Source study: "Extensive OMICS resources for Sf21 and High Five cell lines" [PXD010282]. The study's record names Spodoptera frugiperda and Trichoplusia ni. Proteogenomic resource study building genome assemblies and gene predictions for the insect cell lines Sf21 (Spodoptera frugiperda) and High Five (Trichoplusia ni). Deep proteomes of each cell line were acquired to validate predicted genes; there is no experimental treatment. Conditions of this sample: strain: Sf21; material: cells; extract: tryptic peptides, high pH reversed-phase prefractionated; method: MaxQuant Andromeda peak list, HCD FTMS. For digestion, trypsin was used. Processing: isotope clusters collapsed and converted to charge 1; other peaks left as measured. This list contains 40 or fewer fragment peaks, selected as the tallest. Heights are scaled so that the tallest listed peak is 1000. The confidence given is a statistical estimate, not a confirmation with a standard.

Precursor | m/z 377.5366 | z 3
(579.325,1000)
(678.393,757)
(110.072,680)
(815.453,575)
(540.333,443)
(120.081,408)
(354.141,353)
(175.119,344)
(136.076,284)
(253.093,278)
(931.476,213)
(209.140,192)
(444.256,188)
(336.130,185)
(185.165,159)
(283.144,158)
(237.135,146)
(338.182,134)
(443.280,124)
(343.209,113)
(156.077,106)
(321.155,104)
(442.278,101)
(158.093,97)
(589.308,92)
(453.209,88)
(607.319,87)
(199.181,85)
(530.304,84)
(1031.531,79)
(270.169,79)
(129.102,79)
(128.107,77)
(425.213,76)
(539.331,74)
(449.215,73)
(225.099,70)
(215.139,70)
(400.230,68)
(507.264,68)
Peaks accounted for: 175.119 -> y1 | 338.182 -> y2 | 579.325 -> y4 | 678.393 -> y5 | 815.453 -> y6 | 1031.531 -> y8 | 453.209 -> b4 | 158.093 -> y1-NH3 | 321.155 -> y2-NH3 | 449.215 -> y3-NH3 | 507.264 -> y8-H2O++ | 425.213 -> a4 | 209.140 -> HV-CO internal | 225.099 -> DH-CO internal | 237.135 -> HV internal | 253.093 -> DH internal | 336.130 -> TDH-H2O internal | 354.141 -> TDH internal | 110.072 -> imm. H | 136.076 -> imm. Y
Candidate peptides: {"VTDHVLQYR": 0.99}
Modified residues: none
Formula: C50H79N15O15
Calculated monoisotopic mass: 1129.5880 Da
Explained intensity: 67%
Order not fixed by the main ion series: T2-D3, L6-Q7